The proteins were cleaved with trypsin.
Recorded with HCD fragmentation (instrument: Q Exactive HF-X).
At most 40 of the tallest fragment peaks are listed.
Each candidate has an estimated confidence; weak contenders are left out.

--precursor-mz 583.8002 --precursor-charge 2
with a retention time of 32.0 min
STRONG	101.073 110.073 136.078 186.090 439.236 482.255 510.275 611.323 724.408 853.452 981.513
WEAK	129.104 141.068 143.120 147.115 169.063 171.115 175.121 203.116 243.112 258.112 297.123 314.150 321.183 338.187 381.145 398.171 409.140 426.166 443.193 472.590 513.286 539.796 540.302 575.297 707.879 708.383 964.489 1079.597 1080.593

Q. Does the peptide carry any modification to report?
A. None to report.

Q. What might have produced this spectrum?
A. ANQEITATYR [99%]

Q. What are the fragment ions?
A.
611.323: y5+
724.408: y6+
136.078: immonium Y
853.452: y7+
482.255: y8-H2O++
510.275: y4+
981.513: y8+
186.090: b2+
101.073: immonium Q
439.236: y3+
443.193: b4+
175.121: y1+
314.150: b3+
258.112: int. QE
297.123: b3-NH3+
426.166: b4-NH3+
169.063: b2-NH3+
964.489: y8-NH3+
338.187: y2+
243.112: int. NQ

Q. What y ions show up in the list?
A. y1, y2, y3, y4, y5, y6, y7 and y8.

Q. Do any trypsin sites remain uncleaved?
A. None present.

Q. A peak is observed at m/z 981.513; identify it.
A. Peak m/z 981.513 -> y8+: the last 8 residues (QEITATYR), charge 1+.

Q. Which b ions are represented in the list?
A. b2, b3 and b4.